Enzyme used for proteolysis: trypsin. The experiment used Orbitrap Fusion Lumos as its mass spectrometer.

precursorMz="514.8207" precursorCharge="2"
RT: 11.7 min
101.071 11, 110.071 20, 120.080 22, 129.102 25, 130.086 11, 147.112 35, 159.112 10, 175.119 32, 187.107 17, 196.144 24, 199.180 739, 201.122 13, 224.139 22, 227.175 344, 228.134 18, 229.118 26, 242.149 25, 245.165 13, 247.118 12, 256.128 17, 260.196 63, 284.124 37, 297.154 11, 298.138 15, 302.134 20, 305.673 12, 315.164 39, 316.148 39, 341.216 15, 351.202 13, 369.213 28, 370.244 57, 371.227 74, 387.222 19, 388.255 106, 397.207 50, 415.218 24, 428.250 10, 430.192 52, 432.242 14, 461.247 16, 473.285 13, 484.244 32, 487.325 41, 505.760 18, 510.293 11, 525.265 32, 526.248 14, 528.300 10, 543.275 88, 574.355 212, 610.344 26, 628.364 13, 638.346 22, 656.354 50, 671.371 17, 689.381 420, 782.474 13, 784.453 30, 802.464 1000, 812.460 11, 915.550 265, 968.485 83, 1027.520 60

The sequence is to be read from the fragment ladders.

At charge 2+, a precursor m/z of 514.8207 gives a neutral mass of 1027.627 Da.

y-ion ladder, read starting at the C-terminus, from H2O plus a proton (19.018):
y1 147.112: +128.094 = K
y2 260.196: +113.084 = L/I
y3 388.255: +128.059 = Q
y4 487.325: +99.070 = V
y5 574.355: +87.030 = S
y6 689.381: +115.026 = D
y7 802.464: +113.083 = L/I
y8 915.550: +113.086 = L/I
Step from the final y ion to the whole peptide (MH+): 113.08 = L/I

The peptide ILLDSVQLK is the match, with a theoretical mass of 1027.628 Da. Note that the steps do not separate L from I.

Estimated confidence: almost certain
Fragment matches:
802.464 y(7)
199.180 a(2)
689.381 y(6)
227.175 b(2)
915.550 y(8)
574.355 y(5)
388.255 y(3)
371.227 y(3)-NH3
260.196 y(2)
370.244 y(3)-H2O
430.192 internal-DSVQ
487.325 y(4)
316.148 internal-LDS
315.164 internal-SVQ
284.124 internal-DSV-H2O
147.112 y(1)
784.453 y(7)-H2O
229.118 internal-LD
129.102 y(1)-H2O
242.149 internal-QL
415.218 internal-LDSV
302.134 internal-DSV
228.134 internal-VQ
187.107 internal-SV
671.371 y(6)-H2O
298.138 internal-LDS-H2O
341.216 internal-VQL
201.122 internal-LD-CO
101.071 imm(Q)
130.086 y(1)-NH3
297.154 internal-SVQ-H2O
159.112 internal-SV-CO
428.250 internal-SVQL